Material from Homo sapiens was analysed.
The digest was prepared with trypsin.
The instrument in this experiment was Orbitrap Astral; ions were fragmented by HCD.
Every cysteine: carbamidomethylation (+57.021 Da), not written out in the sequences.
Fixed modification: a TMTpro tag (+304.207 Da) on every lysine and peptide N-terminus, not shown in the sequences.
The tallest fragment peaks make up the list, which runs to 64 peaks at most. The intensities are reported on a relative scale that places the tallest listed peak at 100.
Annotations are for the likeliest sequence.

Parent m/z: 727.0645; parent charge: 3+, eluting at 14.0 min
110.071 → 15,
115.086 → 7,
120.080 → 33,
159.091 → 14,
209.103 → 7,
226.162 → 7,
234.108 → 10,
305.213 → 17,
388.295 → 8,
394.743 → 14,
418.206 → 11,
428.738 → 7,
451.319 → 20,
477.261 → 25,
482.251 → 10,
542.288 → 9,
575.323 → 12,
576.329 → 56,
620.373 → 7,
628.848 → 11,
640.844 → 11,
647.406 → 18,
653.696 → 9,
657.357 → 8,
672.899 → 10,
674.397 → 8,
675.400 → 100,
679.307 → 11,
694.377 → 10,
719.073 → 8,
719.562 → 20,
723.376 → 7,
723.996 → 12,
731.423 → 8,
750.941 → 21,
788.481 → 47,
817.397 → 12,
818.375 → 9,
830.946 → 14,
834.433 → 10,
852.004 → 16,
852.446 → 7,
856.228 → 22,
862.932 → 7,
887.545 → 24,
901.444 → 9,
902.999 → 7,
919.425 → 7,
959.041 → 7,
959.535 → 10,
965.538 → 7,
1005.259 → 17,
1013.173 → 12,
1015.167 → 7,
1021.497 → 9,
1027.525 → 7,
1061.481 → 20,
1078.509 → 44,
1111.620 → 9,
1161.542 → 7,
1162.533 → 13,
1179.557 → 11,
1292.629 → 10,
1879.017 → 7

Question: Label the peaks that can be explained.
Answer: 234.108 is y2; 679.307 is y7; 418.206 is y8++; 1021.497 is y9; 1078.509 is y10; 1179.557 is y11; 1292.629 is y12; 477.261 is b2; 576.329 is b3; 675.400 is b4; 788.481 is b5; 887.545 is b6; 750.941 is b11++; 817.397 is y8-H2O; 818.375 is y8-NH3; 1061.481 is y10-NH3; 1161.542 is y11-H2O; 1162.533 is y11-NH3; 647.406 is a4; 120.080 is imm F; 159.091 is imm W; 305.213 is whole tag

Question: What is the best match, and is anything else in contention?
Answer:
* GDVVIVLTGWRPGSGFTN, 99%